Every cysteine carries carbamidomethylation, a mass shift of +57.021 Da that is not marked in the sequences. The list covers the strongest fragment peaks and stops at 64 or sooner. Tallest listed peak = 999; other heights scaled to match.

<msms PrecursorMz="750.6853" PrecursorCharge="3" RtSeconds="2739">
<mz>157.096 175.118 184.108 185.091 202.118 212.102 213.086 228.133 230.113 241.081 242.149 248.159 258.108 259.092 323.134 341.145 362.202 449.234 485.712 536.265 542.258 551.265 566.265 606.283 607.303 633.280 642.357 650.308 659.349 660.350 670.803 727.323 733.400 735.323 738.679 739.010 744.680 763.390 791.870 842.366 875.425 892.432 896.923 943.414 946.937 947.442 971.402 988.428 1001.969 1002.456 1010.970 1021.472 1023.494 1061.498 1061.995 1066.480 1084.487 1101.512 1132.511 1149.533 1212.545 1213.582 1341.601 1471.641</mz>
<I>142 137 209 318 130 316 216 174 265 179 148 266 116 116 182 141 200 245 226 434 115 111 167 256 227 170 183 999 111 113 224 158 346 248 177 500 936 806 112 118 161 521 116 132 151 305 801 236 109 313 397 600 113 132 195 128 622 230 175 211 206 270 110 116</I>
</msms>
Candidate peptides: {"QTQTERDELQEEINSSNTK": "99%"}
Mods: none | Chemical formula: C89H148N28O40 | Calculated mass: 2249.0408 Da | Precursor error: -3.0 ppm | Intensity explained: 76% | From protein: Myosin-9 (MYH9, A0A671YDP7) | Protein positions: 1724-1742 | Organism: Sparus aurata | Precursor neutral mass: 2249.034 Da
Fragment ions: 650.308 = y6, 744.680 = precursor-H2O(3+), 763.390 = y7, 971.402 = b8-NH3, 1084.487 = b9-NH3, 1021.472 = y9, 892.432 = y8, 536.265 = y5, 1010.970 = y17(2+), 212.102 = b2-H2O, 1002.456 = y17-NH3(2+), 947.442 = y16(2+) 13C, 248.159 = y2, 230.113 = b2, 606.283 = b10-H2O(2+), 735.323 = b12-H2O(2+), 449.234 = y4, 988.428 = b8, 1101.512 = b9, 485.712 = b8-H2O(2+), 670.803 = b11-H2O(2+), 213.086 = b2-NH3, 1149.533 = y10, 1212.545 = b10-NH3, 362.202 = y3, 1061.995 = y18(2+) 13C, 241.081 = internal-EE-H2O, 1132.511 = y10-NH3, 228.133 = internal-IN, 633.280 = y6-NH3, 566.265 = y10-H2O(2+), 946.937 = y16(2+), 242.149 = internal-LQ, 341.145 = b3-NH3, 1061.498 = y18(2+), 202.118 = a2, 842.366 = b7-NH3, 259.092 = internal-EE, 258.108 = internal-QE, 542.258 = b9-H2O(2+), 791.870 = b13-H2O(2+), 551.265 = b9(2+)

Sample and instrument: The sample material stems from Sparus aurata. Experimental condition: material: skin mucus; treatment: hypoxia. The digest was prepared with trypsin. The mass spectrometer used for acquisition was Q Exactive.